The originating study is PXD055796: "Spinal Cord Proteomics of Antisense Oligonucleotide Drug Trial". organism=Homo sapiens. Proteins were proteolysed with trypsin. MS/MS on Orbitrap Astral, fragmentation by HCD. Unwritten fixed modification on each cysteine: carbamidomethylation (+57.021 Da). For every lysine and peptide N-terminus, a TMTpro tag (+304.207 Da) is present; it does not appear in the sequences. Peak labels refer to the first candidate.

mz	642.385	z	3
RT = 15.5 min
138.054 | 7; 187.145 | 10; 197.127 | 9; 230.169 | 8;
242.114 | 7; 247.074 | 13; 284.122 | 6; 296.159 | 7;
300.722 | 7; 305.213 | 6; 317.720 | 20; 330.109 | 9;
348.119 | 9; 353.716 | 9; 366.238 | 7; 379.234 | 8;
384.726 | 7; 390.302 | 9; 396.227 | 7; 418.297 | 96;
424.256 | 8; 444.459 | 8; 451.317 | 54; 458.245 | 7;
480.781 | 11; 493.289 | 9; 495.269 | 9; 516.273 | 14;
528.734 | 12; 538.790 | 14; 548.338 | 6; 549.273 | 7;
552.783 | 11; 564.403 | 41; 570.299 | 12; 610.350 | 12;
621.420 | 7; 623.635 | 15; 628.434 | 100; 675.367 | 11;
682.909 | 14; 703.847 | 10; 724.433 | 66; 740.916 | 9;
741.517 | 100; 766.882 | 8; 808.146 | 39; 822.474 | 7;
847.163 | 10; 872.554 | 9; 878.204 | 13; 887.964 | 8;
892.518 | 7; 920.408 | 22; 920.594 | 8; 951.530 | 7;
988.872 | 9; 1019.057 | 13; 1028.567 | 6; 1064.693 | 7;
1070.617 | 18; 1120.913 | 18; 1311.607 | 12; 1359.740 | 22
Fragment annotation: {"451.317": "y1", "564.403": "y2", "724.433": "y3", "418.297": "b1", "628.434": "b3", "741.517": "b4", "872.554": "b5", "1070.617": "b7-18", "390.302": "a1", "247.074": "int MD", "330.109": "int MDT-18", "348.119": "int MDT", "305.213": "tag ion"}
Proposed sequence: LPLLMDTLCLK (confidence 99%)
Molecular formula: C75[13C]14H155N15[15N]4O22S2
Theoretical neutral mass: 1924.1387 Da
Share of listed intensity explained: 50%
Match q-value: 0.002
Source protein: Rho guanine nucleotide exchange factor 16 (ARHGEF16, Q5VV41)
Location: 430-440
Measured neutral mass: 1924.133 Da
Order taken from the database: P2-L3, D6-L8